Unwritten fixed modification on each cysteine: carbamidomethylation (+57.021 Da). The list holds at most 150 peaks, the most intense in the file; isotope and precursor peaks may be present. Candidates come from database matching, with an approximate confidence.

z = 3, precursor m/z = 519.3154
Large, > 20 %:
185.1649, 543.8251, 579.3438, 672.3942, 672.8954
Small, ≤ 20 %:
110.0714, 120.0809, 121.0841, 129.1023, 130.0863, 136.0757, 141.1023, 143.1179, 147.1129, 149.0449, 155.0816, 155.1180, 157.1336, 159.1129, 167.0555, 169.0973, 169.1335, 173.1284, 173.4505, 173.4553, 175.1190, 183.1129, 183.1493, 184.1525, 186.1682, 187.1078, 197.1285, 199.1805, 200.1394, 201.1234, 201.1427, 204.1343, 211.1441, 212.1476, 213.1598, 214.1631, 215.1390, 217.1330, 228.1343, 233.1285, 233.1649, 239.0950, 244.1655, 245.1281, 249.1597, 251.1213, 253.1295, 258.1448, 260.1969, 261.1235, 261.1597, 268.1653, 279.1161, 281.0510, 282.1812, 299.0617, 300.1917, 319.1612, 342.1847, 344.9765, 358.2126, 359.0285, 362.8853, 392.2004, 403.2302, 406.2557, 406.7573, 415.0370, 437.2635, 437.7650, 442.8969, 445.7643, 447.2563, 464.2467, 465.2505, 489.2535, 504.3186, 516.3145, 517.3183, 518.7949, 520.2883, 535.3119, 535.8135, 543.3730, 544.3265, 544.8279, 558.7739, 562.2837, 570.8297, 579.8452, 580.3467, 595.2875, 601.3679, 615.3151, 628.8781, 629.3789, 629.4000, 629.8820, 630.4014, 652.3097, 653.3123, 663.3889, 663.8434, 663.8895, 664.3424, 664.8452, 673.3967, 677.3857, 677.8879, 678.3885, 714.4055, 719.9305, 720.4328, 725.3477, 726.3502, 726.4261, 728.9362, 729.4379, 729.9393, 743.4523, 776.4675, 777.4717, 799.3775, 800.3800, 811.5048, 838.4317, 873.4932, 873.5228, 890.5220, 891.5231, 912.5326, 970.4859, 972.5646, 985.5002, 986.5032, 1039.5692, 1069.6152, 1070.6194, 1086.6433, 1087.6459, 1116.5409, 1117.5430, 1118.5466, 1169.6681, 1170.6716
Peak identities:
| m/z | ion |
|---|---|
| 175.1190 | y1 +R |
| 543.3730 | y4 +VIR |
| 743.4523 | y6 +AE |
| 890.5220 | y7 +F |
| 445.7643 | y7++ |
| 1086.6433 | y9 +PV |
| 543.8251 | y9++ |
| 579.3438 | y10++ +A |
| 628.8781 | y11++ +V |
| 672.3942 | y12++ +S |
| 728.9362 | y13++ +L |
| 213.1598 | b2 +VL |
| 300.1917 | b3 +S |
| 726.4261 | y6-NH3 |
| 873.4932 | y7-NH3 |
| 972.5646 | y8-NH3 |
| 1069.6152 | y9-NH3 |
| 535.3119 | y9-NH3++ |
| 570.8297 | y10-NH3++ |
| 663.3889 | y12-H2O++ |
| 719.9305 | y13-H2O++ |
| 282.1812 | b3-H2O |
| 185.1649 | a2 |
| 141.1023 | internal AP-CO |
| 159.1129 | internal SV-CO |
| 169.0973 | internal AP |
| 169.1335 | internal PV-CO |
| 173.1284 | internal LS-CO |
| 183.1129 | internal LS-H2O |
| 187.1078 | internal SV |
| 197.1285 | internal PV |
| 201.1234 | internal LS |
| 258.1448 | internal SVA |
| 268.1653 | internal VAP |
| 120.0809 | immonium F |
| 121.0841 | immonium F 13C |
| 186.1682 | a2 13C |
| 214.1631 | b2 13C |
| 535.8135 | y9-NH3++ 13C |
| 544.3265 | y9++ 13C |
| 544.8279 | y9++ 13C2 |
| 579.8452 | y10++ 13C |
| 580.3467 | y10++ 13C2 |
| 629.3789 | y11++ 13C |
| 629.8820 | y11++ 13C2 |
| 663.8895 | y12-H2O++ 13C |
| 672.8954 | y12++ 13C |
| 673.3967 | y12++ 13C2 |
| 720.4328 | y13-H2O++ 13C |
| 729.4379 | y13++ 13C |
| 729.9393 | y13++ 13C2 |
| 891.5231 | y7 13C |
| 1070.6194 | y9-NH3 13C |
| 1087.6459 | y9 13C |
Peptide call: VLSVAPVFAEVIRR 99%
Modifications: none | Backbone bonds with an ion: 9 of 13 | Species: Sulfurospirillum multivorans | Measured neutral mass: 1554.924 Da

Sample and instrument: Organisms in this study: Sulfurospirillum multivorans and Sulfurospirillum cavolei NBRC 109482. Sample conditions: material: cells; extract: crude extract, short SDS gel cleanup. Protein cleavage by trypsin. Acquired on Orbitrap Fusion with HCD.